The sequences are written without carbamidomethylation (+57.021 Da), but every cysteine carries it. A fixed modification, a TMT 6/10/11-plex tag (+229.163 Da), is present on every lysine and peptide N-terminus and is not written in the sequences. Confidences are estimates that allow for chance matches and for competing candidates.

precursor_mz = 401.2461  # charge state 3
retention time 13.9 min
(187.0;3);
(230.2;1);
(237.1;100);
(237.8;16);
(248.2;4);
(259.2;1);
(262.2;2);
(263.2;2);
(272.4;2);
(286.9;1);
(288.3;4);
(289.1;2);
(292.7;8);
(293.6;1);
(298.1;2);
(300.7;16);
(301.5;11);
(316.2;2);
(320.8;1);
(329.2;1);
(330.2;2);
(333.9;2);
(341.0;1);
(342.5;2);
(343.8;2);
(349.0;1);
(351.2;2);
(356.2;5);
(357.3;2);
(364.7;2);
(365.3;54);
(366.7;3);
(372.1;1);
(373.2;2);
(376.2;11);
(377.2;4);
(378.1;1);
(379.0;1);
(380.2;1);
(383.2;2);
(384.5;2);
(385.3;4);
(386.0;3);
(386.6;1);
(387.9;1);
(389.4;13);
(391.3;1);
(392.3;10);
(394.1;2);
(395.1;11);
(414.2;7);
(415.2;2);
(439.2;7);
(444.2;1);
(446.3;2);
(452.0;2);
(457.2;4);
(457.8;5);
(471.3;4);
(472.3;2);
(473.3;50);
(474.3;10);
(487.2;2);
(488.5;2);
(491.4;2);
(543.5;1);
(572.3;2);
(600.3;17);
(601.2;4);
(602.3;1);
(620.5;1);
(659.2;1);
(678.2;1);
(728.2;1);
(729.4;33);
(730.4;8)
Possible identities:
#1 ALGEEPK: 98%
Mods: only the fixed ones | Molecular formula: C48[13C]8H94N10[15N]2O16 | Theoretical neutral mass: 1200.7120 Da | Mass error: +3.7 ppm | Share of listed intensity explained: 64% | Bond coverage: 5 of 6 | Protein's organism: Homo sapiens | Residues the ladder does not order: A1-L2
Annotated peaks:
* 237.1 = y2 2+
* 365.3 = b5 2+
* 473.3 = y2
* 729.4 = b5
* 600.3 = b4
* 300.7 = b4 2+
* 376.2 = y1
* 474.3 = y2 isotope
* 730.4 = b5 isotope
* 414.2 = b2
* 356.2 = b5-H2O 2+
* 601.2 = b4 isotope
* 471.3 = b3
* 415.2 = b2 isotope

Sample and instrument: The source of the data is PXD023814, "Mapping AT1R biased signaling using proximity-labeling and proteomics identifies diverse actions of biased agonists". Material from Homo sapiens was analysed. Sample conditions: material: cells (streptavidin-enriched proximity-labeled proteins); genotype: doxycycline-inducible AT1R-APEX overexpression; extract: biotin-streptavidin enrichment; method: TMT multiplexed labeling, Orbitrap. Proteins were cut into peptides with trypsin. Precursors were fragmented using CID. Low-resolution MS/MS; allow 0.5 m/z on fragment masses.